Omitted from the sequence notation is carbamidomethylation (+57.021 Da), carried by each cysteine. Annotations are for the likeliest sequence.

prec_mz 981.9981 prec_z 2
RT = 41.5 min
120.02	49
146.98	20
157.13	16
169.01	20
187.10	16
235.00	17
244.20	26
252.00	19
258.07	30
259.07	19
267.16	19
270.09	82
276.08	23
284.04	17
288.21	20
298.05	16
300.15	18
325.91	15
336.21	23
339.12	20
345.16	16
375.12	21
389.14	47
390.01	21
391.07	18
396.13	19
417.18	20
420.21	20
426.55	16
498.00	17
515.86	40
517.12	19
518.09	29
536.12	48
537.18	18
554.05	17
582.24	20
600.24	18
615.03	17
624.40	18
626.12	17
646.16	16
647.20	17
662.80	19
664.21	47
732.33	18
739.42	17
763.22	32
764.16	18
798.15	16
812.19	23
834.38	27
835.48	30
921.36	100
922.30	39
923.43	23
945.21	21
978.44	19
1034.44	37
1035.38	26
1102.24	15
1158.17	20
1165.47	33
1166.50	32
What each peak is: 921.36 [y8] | 270.09 [b3-H2O] | 120.02 [immonium F] | 536.12 [y4] | 389.14 [y3] | 664.21 [y5] | 922.30 [y8 iso1] | 1034.44 [y9] | 1165.47 [y10] | 763.22 [y6] | 834.38 [y7] | 1035.38 [y9 iso1] | 276.08 [y2] | 582.24 [b5] | 417.18 [b4-H2O] | 146.98 [y1] | 169.01 [b2-H2O] | 537.18 [y4 iso1] | 764.16 [y6 iso1] | 647.20 [y5-NH3] | 187.10 [b2] | 798.15 [b7]
First choice: VSTFFSEMLSAVQFIEK (high, 99%)
Formula: C91H139N19O27S
Monoisotopic mass: 1961.9809 Da
Precursor mass error: +0.4 ppm
Backbone bonds with an ion: 12 of 16
Order taken from the database: V1-S2, T3-F5, S6-E7

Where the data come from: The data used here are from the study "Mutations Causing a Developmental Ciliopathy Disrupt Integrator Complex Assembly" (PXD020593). Species listed for the study: Drosophila melanogaster and Homo sapiens. The sample: strain: S2. Digestion: trypsin. Recorded on Orbitrap Fusion. The fragment scans are low resolution (about ±0.5 m/z).